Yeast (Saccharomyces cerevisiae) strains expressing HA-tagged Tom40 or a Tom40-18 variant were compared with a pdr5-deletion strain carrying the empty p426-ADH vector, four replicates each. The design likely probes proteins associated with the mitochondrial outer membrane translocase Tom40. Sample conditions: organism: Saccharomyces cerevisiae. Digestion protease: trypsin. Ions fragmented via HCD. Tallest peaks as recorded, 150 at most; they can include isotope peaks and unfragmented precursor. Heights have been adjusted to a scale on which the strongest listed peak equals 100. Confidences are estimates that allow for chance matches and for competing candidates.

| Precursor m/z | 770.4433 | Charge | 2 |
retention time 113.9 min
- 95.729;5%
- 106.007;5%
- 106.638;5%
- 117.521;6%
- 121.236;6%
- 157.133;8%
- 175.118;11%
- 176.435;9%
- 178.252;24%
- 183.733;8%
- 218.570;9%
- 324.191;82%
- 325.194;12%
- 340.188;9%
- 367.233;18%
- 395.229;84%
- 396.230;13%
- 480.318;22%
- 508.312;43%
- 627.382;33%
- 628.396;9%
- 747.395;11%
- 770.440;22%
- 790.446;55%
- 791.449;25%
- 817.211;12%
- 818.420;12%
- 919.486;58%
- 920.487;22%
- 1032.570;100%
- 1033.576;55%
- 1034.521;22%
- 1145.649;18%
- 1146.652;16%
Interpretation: [Gln->pyro-Glu]-QVLAILEYPEILR
Match confidence: secure, 99%
Modifications: cyclisation to pyroglutamate on the N-terminus
Elemental formula: C73H118N16O20
Backbone bonds with an ion: 7 of 12
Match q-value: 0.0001
Neutral mass: 1538.872 Da
Assignments:
175.118 y1
324.191 b3
325.194 b3 isotope
340.188 int. PEI
367.233 a4
395.229 b4
396.230 b4 isotope
480.318 a5
508.312 b5
627.382 y5
770.440 precursor++
790.446 y6
791.449 y6 isotope
919.486 y7
920.487 y7 isotope
1032.570 y8
1033.576 y8 isotope
1145.649 y9
1146.652 y9 isotope